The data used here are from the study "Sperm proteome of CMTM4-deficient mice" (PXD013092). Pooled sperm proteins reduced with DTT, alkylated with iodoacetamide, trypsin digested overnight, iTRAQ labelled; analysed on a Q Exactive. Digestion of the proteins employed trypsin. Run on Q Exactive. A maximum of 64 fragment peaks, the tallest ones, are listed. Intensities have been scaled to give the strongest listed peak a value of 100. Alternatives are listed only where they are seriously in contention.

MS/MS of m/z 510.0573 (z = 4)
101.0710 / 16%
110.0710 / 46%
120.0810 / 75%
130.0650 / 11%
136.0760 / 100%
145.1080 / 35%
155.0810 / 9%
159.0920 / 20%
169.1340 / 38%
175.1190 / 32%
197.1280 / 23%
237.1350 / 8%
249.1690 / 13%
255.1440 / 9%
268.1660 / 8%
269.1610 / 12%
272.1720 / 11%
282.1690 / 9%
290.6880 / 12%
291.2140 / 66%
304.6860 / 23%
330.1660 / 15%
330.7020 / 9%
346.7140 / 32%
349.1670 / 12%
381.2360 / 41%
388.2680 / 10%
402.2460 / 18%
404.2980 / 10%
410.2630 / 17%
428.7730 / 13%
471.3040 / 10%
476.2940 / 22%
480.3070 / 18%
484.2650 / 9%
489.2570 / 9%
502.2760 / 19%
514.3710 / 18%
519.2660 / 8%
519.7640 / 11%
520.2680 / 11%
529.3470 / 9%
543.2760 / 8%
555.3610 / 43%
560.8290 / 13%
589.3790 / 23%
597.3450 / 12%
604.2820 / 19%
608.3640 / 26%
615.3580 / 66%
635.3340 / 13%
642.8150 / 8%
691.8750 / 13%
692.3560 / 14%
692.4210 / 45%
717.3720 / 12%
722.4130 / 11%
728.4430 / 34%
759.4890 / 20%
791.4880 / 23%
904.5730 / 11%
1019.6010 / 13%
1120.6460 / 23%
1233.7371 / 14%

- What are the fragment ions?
  175.1190: y(1); 272.1720: y(2); 555.3610: y(5); 692.4210: y(6); 346.7140: y(6) 2+; 791.4880: y(7); 904.5730: y(8); 1019.6010: y(9); 1120.6460: y(10); 560.8290: y(10) 2+; 1233.7371: y(11); 381.2360: b(2); 480.3070: b(3); 608.3640: b(4); 304.6860: b(4) 2+; 255.1440: y(2)-NH3; 615.3580: b(10)-NH3 2+; 330.1660: internal ITD; 101.0710: imm(Q); 110.0710: imm(H); 145.1080: cleaved tag

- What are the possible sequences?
  (itraq4)-VHVQPVITDLVHGLLPR 0.99